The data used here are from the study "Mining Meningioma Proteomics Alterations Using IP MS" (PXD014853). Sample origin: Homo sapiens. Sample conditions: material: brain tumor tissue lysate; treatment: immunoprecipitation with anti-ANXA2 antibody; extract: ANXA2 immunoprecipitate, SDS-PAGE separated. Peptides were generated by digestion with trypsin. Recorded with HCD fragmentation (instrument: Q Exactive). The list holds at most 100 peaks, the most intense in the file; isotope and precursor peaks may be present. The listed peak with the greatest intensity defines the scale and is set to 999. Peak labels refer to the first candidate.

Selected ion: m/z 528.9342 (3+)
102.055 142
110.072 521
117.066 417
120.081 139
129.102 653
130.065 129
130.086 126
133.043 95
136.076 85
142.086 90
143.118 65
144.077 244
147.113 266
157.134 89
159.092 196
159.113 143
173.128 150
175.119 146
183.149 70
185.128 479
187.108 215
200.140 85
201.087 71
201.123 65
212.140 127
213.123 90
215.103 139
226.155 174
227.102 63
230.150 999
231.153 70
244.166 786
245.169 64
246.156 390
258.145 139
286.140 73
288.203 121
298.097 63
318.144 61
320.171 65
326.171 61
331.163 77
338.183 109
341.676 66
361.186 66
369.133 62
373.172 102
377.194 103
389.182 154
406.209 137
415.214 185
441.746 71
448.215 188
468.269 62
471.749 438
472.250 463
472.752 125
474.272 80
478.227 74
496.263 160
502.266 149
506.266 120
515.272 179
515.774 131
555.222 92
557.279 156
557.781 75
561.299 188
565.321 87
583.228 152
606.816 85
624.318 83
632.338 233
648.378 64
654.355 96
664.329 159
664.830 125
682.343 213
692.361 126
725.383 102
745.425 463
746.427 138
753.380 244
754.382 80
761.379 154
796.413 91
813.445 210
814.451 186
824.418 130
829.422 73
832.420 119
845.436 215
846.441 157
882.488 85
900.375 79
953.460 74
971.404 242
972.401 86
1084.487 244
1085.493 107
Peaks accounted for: y(1) at 147.113 | y(2) at 244.166 | y(6) at 648.378 | y(7) at 745.425 | y(8) at 882.488 | y(8)^2+ at 441.746 | y(10)^2+ at 557.279 | y(11)^2+ at 606.816 | y(12)^2+ at 664.329 | b(2) at 258.145 | b(3) at 373.172 | y(1)-H2O at 129.102 | y(1)-NH3 at 130.086 | y(2)-H2O at 226.155 | a(1) at 117.066 | a(2) at 230.150 | internal-DVA at 286.140 | internal-PGY at 318.144 | internal-AC[Carbamidomethyl]H at 369.133 | internal-PGYA at 389.182 | internal-PGYAL at 502.266 | imm H at 110.072 | imm C(cam) at 133.043 | imm Y at 136.076 | a(2) 13C at 231.153 | y(2) 13C at 245.169 | y(10)^2+ 13C at 557.781 | y(12)^2+ 13C at 664.830 | y(7) 13C at 746.427
Proposed peptide: [Carbamidomethyl]-SIDVAC[Carbamidomethyl]HPGYALPK (70%)
Observed mass: 1583.781 Da